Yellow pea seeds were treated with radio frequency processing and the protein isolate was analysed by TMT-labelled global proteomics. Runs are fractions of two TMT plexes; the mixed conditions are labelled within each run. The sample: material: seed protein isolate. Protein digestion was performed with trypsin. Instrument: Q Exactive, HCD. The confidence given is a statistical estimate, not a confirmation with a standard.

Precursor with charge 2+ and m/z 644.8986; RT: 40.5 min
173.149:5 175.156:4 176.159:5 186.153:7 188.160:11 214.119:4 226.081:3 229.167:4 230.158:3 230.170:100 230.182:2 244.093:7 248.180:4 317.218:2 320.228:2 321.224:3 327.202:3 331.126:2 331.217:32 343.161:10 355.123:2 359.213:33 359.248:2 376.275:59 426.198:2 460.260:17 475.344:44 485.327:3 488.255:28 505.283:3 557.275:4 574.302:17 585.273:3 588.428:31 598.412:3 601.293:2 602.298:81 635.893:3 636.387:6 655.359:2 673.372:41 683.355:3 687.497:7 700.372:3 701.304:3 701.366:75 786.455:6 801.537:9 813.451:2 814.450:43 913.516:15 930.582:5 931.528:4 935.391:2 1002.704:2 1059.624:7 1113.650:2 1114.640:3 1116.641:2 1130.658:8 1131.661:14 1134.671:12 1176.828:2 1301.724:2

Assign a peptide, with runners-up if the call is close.
(tmt)-EDQVLVK(tmt)
Confidence in the match: 98%

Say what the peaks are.
376.275 -> y1, 475.344 -> y2, 588.428 -> y3, 687.497 -> y4, 930.582 -> y6, 359.213 -> b1, 602.298 -> b3, 701.366 -> b4, 814.450 -> b5, 913.516 -> b6, 359.248 -> y1-NH3, 585.273 -> b3-NH3, 683.355 -> b4-H2O, 331.217 -> a1, 574.302 -> a3, 673.372 -> a4, 786.455 -> a5, 635.893 -> prec-H2O++, 636.387 -> prec-NH3++, 244.093 -> int(DQ), 343.161 -> int(DQV), 230.170 -> cleaved tag